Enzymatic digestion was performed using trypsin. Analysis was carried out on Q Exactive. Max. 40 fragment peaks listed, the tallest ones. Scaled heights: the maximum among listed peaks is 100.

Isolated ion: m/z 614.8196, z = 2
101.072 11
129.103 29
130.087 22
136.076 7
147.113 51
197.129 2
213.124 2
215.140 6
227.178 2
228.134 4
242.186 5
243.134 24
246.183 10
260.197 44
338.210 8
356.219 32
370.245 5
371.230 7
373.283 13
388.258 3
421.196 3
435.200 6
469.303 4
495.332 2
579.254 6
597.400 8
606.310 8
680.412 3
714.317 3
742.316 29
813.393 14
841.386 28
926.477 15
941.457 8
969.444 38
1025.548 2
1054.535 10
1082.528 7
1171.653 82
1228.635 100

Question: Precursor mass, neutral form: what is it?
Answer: First m/z − 1.00728, then × 2: 1227.625 Da.

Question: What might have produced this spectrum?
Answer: RYDSGYVQLK
How sure: 99%

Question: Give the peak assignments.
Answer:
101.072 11 imm(Q)
129.103 29 y1-H2O
130.087 22 y1-NH3
136.076 7 imm(Y)
147.113 51 y1
197.129 2 unassigned
213.124 2 unassigned
215.140 6 unassigned
227.178 2 unassigned
228.134 4 VQ internal
242.186 5 y2-H2O
243.134 24 unassigned
246.183 10 unassigned
260.197 44 y2
338.210 8 unassigned
356.219 32 unassigned
370.245 5 y3-H2O
371.230 7 y3-NH3
373.283 13 unassigned
388.258 3 y3
421.196 3 b7++
435.200 6 b3
469.303 4 unassigned
495.332 2 unassigned
579.254 6 b5
597.400 8 unassigned
606.310 8 precursor-NH3++
680.412 3 unassigned
714.317 3 a6
742.316 29 b6
813.393 14 a7
841.386 28 b7
926.477 15 unassigned
941.457 8 unassigned
969.444 38 b8
1025.548 2 unassigned
1054.535 10 a9
1082.528 7 b9
1171.653 82 unassigned
1228.635 100 precursor

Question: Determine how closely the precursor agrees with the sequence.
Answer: Referenced to the computed m/z of 614.8197, the error is -0.1 ppm.

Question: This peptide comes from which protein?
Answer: Inositol 2-dehydrogenase/D-chiro-inositol 3-dehydrogenase (iolG, P26935), residues 128 to 137.

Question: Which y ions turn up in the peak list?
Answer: y1, y2 and y3.